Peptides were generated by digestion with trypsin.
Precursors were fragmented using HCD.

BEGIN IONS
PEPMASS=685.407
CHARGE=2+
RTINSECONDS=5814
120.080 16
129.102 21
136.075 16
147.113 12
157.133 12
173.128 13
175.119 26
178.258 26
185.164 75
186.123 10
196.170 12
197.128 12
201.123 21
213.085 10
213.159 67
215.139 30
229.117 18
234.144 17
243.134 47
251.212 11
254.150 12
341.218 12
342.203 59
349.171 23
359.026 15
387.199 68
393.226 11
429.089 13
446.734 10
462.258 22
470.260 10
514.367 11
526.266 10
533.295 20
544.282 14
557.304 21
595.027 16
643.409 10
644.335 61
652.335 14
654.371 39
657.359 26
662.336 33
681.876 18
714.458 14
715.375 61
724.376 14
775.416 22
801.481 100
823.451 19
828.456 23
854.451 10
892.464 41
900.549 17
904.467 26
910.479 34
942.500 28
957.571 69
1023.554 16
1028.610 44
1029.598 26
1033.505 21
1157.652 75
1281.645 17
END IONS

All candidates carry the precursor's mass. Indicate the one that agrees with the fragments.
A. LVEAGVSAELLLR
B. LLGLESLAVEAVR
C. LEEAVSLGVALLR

A.

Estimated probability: 99%
Ion assignments: y1 175.119, y4 514.367, y5 643.409, y7 801.481, y8 900.549, y9 957.571, y10 1028.610, y11 1157.652, b2 213.159, b3 342.203, b5 470.260, a2 185.164